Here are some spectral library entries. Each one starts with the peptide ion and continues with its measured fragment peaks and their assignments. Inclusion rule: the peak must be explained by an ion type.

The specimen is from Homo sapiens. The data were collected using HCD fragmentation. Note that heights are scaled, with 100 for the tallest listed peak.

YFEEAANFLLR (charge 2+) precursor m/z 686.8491
120.081,100(immonium F) 136.076,79(immonium Y) 175.119,12(y(1)) 277.119,10(internal FE)
283.145,74(a(2)) 288.205,9(y(2)) 311.138,29(b(2)) 401.285,10(y(3))
662.395,11(y(5)) 733.434,13(y(6)) 804.471,31(y(7)) 933.505,33(y(8))
1062.559,59(y(9))
Confidence: 99%

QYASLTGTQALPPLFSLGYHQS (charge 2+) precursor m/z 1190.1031
264.134,3(a(2)) 292.129,4(b(2)) 346.139,2(b(3)-17) 363.165,6(b(3))
371.167,7(y(3)) 432.186,3(b(4)-18) 433.171,4(b(4)-17) 450.197,2(b(4))
455.267,2(internal PPLF) 542.297,2(internal PPLFS) 545.272,3(b(5)-18) 546.260,3(b(5)-17)
563.280,2(b(5)) 591.251,7(y(5)) 646.319,2(b(6)-18) 647.304,6(b(6)-17)
655.379,3(internal PPLFSL) 664.327,2(b(6)) 704.335,5(y(6)) 791.367,9(y(7))
804.388,3(b(8)-18) 822.401,2(b(8)) 932.450,3(b(9)-18) 938.436,6(y(8))
1003.482,7(b(10)-18) 1004.474,9(b(10)-17) 1021.493,5(b(10)) 1051.519,2(y(9))
1116.568,8(b(11)-18) 1134.578,3(b(11)) 1148.573,8(y(10)) 1227.617,5(y(11)-18)
1228.609,6(y(11)-17) 1245.626,100(y(11)) 1358.710,9(y(12)) 1429.748,7(y(13))
1540.782,3(y(14)-17) 1658.852,2(y(15)) 1715.875,7(y(16)) 1816.923,6(y(17))
Confidence: 99%

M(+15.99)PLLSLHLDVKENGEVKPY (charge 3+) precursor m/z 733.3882
110.071,5(immonium H) 181.097,9(b(2)-64) 183.149,4(internal PL-28) 211.144,2(internal PL)
217.100,2(a(2)) 228.171,7(internal VK) 245.095,15(b(2)) 279.134,100(y(2))
294.181,9(b(3)-64) 358.179,20(b(3)) 407.224,9(y(3)) 451.268,2(internal LSLH)
471.264,7(b(4)) 506.297,2(y(4)) 518.779,7(b(9)(2+)) 581.809,7(y(10)(2+))
652.029,3(y(17)(3+)) 692.358,5(y(6)) 712.051,6(prec-64(3+)) 727.716,7(prec-17(3+))
806.404,4(y(7)) 864.460,9(y(15)(2+)) 864.954,14(y(15)(2+) isotope) 920.997,7(y(16)(2+))
921.491,11(y(16)(2+) isotope) 935.448,4(y(8)) 951.511,3(b(17)-18(2+)) 960.510,2(b(17)(2+))
972.553,5(b(9)-64) 977.536,2(y(17)(2+)) 1036.540,7(b(9)) 1071.615,2(b(10)-64)
1135.608,6(b(10)) 1277.636,2(y(11))
Confidence: 99%

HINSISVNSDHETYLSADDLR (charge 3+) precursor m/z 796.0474
110.072,53(immonium H) 158.092,3(y(1)-17) 175.119,13(y(1)) 202.082,5(internal NS)
223.156,75(a(2)) 251.150,50(b(2)) 267.109,5(internal HE) 271.176,5(y(2)-17)
288.203,100(y(2)) 297.156,4(internal INS-18) 315.166,5(internal INS) 347.183,19(b(3)-18)
365.193,3(b(3)) 403.231,16(y(3)) 434.214,5(b(4)-18) 452.223,4(b(4))
518.258,4(y(4)) 537.316,3(a(5)) 547.300,10(b(5)-18) 565.308,3(b(5))
589.295,9(y(5)) 602.789,6(b(11)(2+)) 634.336,3(b(6)-18) 658.317,3(y(6)-18)
660.314,4(y(11)(2+)) 667.311,9(b(12)(2+)) 676.326,28(y(6)) 708.829,7(b(13)-18(2+))
717.834,7(b(13)(2+)) 733.401,3(b(7)-18) 789.411,21(y(7)) 790.860,3(b(14)-17(2+))
799.367,4(b(14)(2+)) 818.372,3(y(14)(2+)) 911.417,10(y(16)(2+)) 952.475,20(b(9))
967.958,3(y(17)(2+)) 1011.478,4(y(18)(2+)) 1049.973,3(b(19)(2+)) 1050.483,5(b(10)-17)
1053.521,36(y(9)) 1059.490,5(y(19)-18(2+)) 1059.991,10(y(19)-17(2+)) 1067.513,12(b(10))
1068.501,23(y(19)(2+)) 1125.034,5(y(20)(2+)) 1164.550,4(y(10)-18) 1182.567,15(y(10))
1319.617,10(y(11)) 1521.694,3(y(13)) 1635.727,5(y(14))
Confidence: 99%